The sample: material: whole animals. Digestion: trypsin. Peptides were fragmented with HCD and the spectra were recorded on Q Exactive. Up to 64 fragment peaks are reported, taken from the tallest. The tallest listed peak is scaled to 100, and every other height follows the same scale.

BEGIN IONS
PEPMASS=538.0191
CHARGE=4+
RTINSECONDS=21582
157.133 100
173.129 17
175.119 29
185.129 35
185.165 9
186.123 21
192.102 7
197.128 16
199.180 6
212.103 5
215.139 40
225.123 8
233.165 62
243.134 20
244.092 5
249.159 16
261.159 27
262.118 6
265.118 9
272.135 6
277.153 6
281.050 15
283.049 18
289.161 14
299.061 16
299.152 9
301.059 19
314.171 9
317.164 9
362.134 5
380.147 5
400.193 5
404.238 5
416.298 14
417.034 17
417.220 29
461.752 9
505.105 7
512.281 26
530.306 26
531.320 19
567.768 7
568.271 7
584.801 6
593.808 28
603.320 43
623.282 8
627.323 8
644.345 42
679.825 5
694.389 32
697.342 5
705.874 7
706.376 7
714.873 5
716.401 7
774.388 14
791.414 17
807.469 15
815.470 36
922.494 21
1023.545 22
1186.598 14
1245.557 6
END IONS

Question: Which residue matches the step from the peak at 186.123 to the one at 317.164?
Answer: The peaks are 131.041 apart, matching methionine (M) with residue mass 131.040.

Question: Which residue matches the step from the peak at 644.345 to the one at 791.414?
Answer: The gap amounts to 147.069; the matching residue is phenylalanine (F) at residue mass 147.068.

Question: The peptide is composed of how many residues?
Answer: The peptide has 18 residues.

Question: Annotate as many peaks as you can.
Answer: 175.12: y1, 186.12: b2, 225.12: b6^3+, 272.14: y2-NH3, 289.16: y2, 299.15: b3-H2O, 317.16: b3, 400.19: y3-NH3, 417.22: y3, 530.31: y4, 623.28: b11^2+, 627.32: y5-NH3, 644.35: y5, 679.83: b12^2+, 774.39: y6-NH3, 791.41: y6, 1245.56: b11

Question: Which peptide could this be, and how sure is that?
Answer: GKMPMKDVDDQIFNIQNR (99%)